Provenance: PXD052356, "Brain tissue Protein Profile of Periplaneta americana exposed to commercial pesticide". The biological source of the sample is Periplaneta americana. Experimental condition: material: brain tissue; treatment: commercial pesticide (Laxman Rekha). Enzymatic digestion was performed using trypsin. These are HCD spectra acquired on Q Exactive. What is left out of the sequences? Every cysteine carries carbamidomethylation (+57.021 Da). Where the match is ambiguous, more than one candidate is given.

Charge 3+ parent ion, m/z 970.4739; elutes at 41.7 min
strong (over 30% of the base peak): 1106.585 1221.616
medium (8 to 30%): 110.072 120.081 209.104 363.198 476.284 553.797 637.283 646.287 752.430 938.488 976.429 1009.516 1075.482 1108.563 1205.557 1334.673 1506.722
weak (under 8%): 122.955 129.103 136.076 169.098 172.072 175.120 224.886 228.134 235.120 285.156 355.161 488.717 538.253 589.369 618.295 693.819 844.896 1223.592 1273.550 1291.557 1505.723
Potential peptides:
* HPPK(carb)DWGDVDTLGNLDPAGEYIISTR	very likely, 90%
PTMs: carbamylation on K4
Molecular formula: C128H193N35O43
Calculated monoisotopic mass: 2908.3992 Da
Precursor mass error: +0.2 ppm
Intensity explained: 84%
Cleavages seen: 15 of 25
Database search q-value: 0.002
Measured neutral mass: 2908.400 Da
Stretches of unproven order: H1-P2, P3-D5, W6-D8, D10-T11, L12-N14, G19-E20, S24-T25
Ion assignments: y1 at 175.120, y3 at 363.198, y4 at 476.284, y5 at 589.369, y6 at 752.430, y8 at 938.488, y9 at 1009.516, y10 at 1106.585, y10++ at 553.797, y11 at 1221.616, y12 at 1334.673, b2 at 235.120, b5 at 618.295, b8 at 976.429, b8++ at 488.717, b9 at 1075.482, b9++ at 538.253, b11 at 1291.557, b11++ at 646.287, b15++ at 844.896, b11-H2O at 1273.550, b11-H2O++ at 637.283, b12-H2O++ at 693.819, int(PA) at 169.098, int(GN) at 172.072, int(NL) at 228.134, int(LGN) at 285.156, int(PAGE) at 355.161, H immonium at 110.072, Y immonium at 136.076